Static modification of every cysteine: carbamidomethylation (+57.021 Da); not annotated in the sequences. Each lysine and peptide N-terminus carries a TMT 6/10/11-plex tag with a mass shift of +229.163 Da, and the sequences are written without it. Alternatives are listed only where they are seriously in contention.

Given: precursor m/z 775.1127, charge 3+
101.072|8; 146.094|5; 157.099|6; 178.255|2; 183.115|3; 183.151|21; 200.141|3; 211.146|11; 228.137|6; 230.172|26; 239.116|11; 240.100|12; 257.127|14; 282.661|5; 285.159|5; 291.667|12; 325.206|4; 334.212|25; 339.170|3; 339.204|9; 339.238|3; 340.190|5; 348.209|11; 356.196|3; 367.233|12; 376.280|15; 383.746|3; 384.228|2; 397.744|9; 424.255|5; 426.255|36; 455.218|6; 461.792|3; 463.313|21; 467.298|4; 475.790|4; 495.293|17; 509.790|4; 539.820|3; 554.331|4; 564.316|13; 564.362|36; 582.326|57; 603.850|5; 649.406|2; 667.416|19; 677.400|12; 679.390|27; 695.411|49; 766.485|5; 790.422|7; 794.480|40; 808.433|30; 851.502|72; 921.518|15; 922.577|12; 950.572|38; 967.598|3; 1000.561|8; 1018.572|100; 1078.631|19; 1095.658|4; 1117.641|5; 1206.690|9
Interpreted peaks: 101.07 (immonium Q), 157.10 (int(VG)), 183.15 (int(PL-28)), 200.14 (int(VQ-28)), 211.15 (int(PL)), 228.14 (int(VQ)), 230.17 (whole tag), 257.13 (int(QQ)), 282.66 (b4-18^2+), 285.16 (int(GVQ)), 291.67 (b4^2+), 339.20 (b5-18^2+), 339.24 (a1), 340.19 (int(PLE)), 348.21 (b5^2+), 356.20 (int(VQQ)), 367.23 (b1), 376.28 (y1), 384.23 (int(VGVQ)), 397.74 (b6^2+), 424.26 (b2), 426.26 (b7^2+), 455.22 (int(PLED)), 463.31 (y2), 467.30 (a3), 475.79 (b8^2+), 495.29 (b3), 509.79 (y7^2+), 539.82 (b9^2+), 554.33 (a4), 564.32 (b4-18), 564.36 (y3), 582.33 (b4), 603.85 (b10^2+), 667.42 (a5), 677.40 (b5-18), 679.39 (y4), 695.41 (b5), 766.49 (a6), 790.42 (y5-18), 794.48 (b6), 808.43 (y5), 851.50 (b7), 921.52 (y6), 922.58 (a8), 950.57 (b8), 1000.56 (y7-18), 1018.57 (y7), 1078.63 (b9), 1117.64 (y8), 1206.69 (b10)
Proposed peptide: HGASIVGVQQVPLEDTSK
How sure: very strong
Modified residues: only the fixed ones; Protein: UTP--glucose-1-phosphate uridylyltransferase (Dhaf_4514, B8FWL7); Position in protein: 154-171; Observed mass: 2322.316 Da; Order not fixed by the main ion series: none

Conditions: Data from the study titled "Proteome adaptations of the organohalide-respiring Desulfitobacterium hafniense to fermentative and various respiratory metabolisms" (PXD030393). Sample organism: Desulfitobacterium hafniense DCB-2. Sample details: strain: DCB-2; material: cells; extract: OFF-Gel peptide fraction; fraction: 05. Protease: trypsin. Instrument = Orbitrap Fusion Lumos; fragmentation = HCD.